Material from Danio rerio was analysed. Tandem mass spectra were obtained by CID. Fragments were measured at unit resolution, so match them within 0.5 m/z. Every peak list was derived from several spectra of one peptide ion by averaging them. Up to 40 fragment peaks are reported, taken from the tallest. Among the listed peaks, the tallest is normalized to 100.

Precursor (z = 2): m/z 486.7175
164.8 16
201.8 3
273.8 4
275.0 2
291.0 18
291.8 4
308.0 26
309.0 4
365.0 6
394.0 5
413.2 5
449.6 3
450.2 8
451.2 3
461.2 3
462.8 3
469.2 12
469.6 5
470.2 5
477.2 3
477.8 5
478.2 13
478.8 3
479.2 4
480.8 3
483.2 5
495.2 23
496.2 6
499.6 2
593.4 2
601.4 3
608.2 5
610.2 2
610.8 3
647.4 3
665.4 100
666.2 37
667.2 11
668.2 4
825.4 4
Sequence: FC(+57.02)GITC(+57.02)SK [99%]
Mods: carbamidomethylation on C2 and carbamidomethylation on C6
Monoisotopic mass: 971.4205 Da
Backbone bonds with an ion: 5 of 7
Ion assignments: b2-NH3 at 291.0 | b2 at 308.0 | b3 at 365.0 | y3 at 394.0 | y7++ at 413.2 | a4 at 450.2 | y4-H2O at 477.2 | y4 at 495.2 | y4 iso1 at 496.2 | y5 at 608.2 | y6 at 665.4 | y7 at 825.4